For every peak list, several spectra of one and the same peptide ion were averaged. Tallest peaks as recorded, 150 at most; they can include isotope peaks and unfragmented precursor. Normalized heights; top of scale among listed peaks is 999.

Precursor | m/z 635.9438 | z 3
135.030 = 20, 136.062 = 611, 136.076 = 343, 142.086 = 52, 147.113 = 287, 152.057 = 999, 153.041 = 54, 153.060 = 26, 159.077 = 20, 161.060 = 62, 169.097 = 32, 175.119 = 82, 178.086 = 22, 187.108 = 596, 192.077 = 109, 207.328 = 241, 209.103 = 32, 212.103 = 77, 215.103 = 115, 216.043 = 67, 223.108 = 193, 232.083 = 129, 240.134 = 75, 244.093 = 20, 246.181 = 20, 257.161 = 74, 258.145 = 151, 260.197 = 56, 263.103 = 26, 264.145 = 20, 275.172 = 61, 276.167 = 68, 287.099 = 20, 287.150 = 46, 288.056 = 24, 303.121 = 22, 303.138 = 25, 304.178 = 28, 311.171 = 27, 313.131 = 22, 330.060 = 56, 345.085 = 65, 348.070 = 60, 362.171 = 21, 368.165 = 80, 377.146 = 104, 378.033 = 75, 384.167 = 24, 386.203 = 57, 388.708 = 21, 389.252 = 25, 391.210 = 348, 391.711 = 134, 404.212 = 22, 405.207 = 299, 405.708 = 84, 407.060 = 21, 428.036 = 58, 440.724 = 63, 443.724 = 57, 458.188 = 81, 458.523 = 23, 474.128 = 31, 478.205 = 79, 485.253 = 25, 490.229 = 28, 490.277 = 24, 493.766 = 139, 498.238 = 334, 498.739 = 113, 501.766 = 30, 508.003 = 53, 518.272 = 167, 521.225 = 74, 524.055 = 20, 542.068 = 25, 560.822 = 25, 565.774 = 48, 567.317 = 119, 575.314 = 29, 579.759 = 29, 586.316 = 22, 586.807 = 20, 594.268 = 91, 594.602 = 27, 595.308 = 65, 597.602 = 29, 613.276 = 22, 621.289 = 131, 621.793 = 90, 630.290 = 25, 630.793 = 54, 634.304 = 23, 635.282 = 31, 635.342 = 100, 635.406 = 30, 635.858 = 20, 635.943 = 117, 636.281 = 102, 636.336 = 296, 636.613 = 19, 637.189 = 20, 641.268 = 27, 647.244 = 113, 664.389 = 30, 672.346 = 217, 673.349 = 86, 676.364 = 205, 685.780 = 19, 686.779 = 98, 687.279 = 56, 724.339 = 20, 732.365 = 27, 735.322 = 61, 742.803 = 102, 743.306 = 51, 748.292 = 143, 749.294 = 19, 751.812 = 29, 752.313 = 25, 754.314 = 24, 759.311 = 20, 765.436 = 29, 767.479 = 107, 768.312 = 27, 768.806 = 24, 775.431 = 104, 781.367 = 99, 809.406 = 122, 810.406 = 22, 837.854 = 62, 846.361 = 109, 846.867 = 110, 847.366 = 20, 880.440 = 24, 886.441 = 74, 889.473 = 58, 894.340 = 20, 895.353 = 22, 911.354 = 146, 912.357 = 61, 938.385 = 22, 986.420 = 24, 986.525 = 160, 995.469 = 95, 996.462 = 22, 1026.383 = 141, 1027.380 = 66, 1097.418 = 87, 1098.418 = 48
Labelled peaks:
mz,ion
147.113,y1
275.172,y2
404.212,y3
647.244,y4
748.292,y5
911.354,y6
1026.383,y7
1097.418,y8
846.361,y13^2
597.602,y14^3
215.103,b2
362.171,b3
518.272,b4
672.346,b6
809.406,b7
405.207,b7^2
880.440,b8
440.724,b8^2
995.469,b9
498.238,b9^2
630.290,b11^2
751.812,b12^2
257.161,y2-H2O
258.145,y2-NH3
386.203,y3-H2O
685.780,y11-H2O^2
837.854,y13-NH3^2
621.289,b11-H2O^2
742.803,b12-H2O^2
187.108,a2
490.277,a4
635.943,parent^3
474.128,TY(ph)E internal
478.205,PGHAD internal
637.189,YTY(ph)E internal
641.268,PGHADY internal
136.076,imm(Y)
216.043,imm(Y(ph))
405.708,b7^2 13C
498.739,b9^2 13C
621.793,b11-H2O^2 13C
636.281,parent^3 13C
636.613,parent^3 13C2
673.349,b6 13C
743.306,b12-H2O^2 13C
749.294,y5 13C
752.313,b12^2 13C
810.406,b7 13C
846.867,y13^2 13C
847.366,y13^2 13C2
912.357,y6 13C
996.462,b9 13C
1027.380,y7 13C
1098.418,y8 13C
Candidates, best first:
- DVFRPGHADYTY(ph)EQK	very high
Formula: C82H117N22O29P | Bonds covered: 13 of 14 | Taxon: Escherichia coli

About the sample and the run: Species sampled: Escherichia coli. Fragmentation = HCD.